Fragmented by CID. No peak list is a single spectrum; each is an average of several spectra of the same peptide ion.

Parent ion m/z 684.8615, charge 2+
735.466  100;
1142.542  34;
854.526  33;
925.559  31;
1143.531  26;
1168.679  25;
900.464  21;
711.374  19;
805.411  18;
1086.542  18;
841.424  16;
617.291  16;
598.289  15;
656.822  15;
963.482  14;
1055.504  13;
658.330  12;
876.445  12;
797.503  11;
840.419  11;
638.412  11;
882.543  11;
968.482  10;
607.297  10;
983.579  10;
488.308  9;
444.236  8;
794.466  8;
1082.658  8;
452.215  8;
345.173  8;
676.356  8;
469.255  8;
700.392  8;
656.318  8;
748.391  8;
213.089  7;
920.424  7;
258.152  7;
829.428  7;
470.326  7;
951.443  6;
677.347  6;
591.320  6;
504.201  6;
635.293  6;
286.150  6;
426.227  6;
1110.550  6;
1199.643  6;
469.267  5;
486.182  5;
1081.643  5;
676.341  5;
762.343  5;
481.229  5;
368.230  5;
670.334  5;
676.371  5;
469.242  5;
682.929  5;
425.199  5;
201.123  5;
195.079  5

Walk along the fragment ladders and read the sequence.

Given a precursor m/z of 684.8615 and a charge of 2+, the neutral mass equals 1367.708 Da.

y ions in order from the C-terminus, measured from water plus a proton (19.018):
y 469.255: +450.237 = an open gap
y 598.289: +129.034 = E
y 711.374: +113.085 = L/I
y 840.419: +129.045 = E
y 968.482: +128.063 = Q
y 1055.504: +87.022 = S
y 1142.542: +87.038 = S
What is left from the last y ion to MH+: 226.17 = maybe L/I + L/I

b series from the N-terminal end, starting value H+ (1.007):
b 658.330: +657.323 = an open gap
b 900.464: +242.134 = a gap consistent with E + L/I, or K + N
From the last b ion to the whole peptide (MH+ - H2O): 450.24 = an open gap

What the steps support is <gap 226.17>SSQELE<gap 450.237>; they leave the rest open. Mass does not tell L from I, so L stands for either.

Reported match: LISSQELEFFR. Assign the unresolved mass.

LI weighs 226.168, for the gap of 226.17.
FFR weighs 450.238, for the gap of 450.237.
Whole peptide: calculated 1367.709 Da, measured 1367.708.

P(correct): 99%
Peaks accounted for:
469.255  y3
598.289  y4
711.374  y5
840.419  y6
968.482  y7
1055.504  y8
1142.542  y9
658.330  b6
900.464  b8
452.215  y3-NH3
951.443  y7-NH3
676.341  parent-NH3++
1143.531  y9 isotope